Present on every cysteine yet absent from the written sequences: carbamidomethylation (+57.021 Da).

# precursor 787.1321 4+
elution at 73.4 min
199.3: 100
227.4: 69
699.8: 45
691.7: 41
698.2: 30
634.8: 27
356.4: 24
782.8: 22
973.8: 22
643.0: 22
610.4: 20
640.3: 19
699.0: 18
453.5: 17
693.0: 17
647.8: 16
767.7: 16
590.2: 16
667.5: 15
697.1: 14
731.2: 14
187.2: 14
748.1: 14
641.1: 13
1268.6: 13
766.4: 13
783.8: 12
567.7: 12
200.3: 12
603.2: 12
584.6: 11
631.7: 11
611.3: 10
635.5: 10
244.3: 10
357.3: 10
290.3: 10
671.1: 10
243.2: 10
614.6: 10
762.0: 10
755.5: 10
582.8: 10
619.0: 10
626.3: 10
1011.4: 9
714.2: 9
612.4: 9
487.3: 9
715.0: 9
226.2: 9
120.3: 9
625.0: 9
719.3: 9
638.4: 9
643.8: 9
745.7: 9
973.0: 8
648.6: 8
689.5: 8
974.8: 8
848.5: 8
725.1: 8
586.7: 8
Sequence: LLEMNLM[+15.9949]HAPQVADAILGNQMFTHYDR as its M+1 isotope [0.85]
Modified residues: oxidation on M7 | Explained intensity: 36% | Cleavages seen: 8 of 26 | Order not fixed by the main ion series: N5-A15, G18-T23, D26-R27
Matched peaks:
199.3: 100 a2
227.4: 69 b2
699.8: 45 unassigned
691.7: 41 y11++ or y5
698.2: 30 unassigned
634.8: 27 unassigned
356.4: 24 b3
782.8: 22 precursor-H2O++++
973.8: 22 y25+++
643.0: 22 unassigned
610.4: 20 unassigned
640.3: 19 unassigned
699.0: 18 unassigned
453.5: 17 y3
693.0: 17 unassigned
647.8: 16 unassigned
767.7: 16 unassigned
590.2: 16 y4
667.5: 15 unassigned
697.1: 14 unassigned
731.2: 14 unassigned
187.2: 14 unassigned
748.1: 14 y12++
641.1: 13 unassigned
1268.6: 13 y10
766.4: 13 unassigned
783.8: 12 unassigned
567.7: 12 unassigned
200.3: 12 unassigned
603.2: 12 unassigned
584.6: 11 unassigned
631.7: 11 unassigned
611.3: 10 unassigned
635.5: 10 unassigned
244.3: 10 unassigned
357.3: 10 unassigned
290.3: 10 y2
671.1: 10 unassigned
243.2: 10 unassigned
614.6: 10 unassigned
762.0: 10 unassigned
755.5: 10 unassigned
582.8: 10 unassigned
619.0: 10 unassigned
626.3: 10 unassigned
1011.4: 9 unassigned
714.2: 9 unassigned
612.4: 9 unassigned
487.3: 9 b4
715.0: 9 unassigned
226.2: 9 unassigned
120.3: 9 Imm-F
625.0: 9 unassigned
719.3: 9 unassigned
638.4: 9 unassigned
643.8: 9 unassigned
745.7: 9 unassigned
973.0: 8 unassigned
648.6: 8 unassigned
689.5: 8 unassigned
974.8: 8 unassigned
848.5: 8 unassigned
725.1: 8 unassigned
586.7: 8 unassigned

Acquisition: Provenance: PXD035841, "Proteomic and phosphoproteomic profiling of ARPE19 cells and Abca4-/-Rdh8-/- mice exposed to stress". Species in the dataset: Homo sapiens and Mus musculus. Conditions of this sample: genotype: Abca4-/-Rdh8-/- double knockout; material: retina. For digestion, trypsin was used. Note that the data were acquired on Orbitrap Fusion Lumos with HCD fragmentation. Low-resolution MS/MS; allow 0.5 m/z on fragment masses.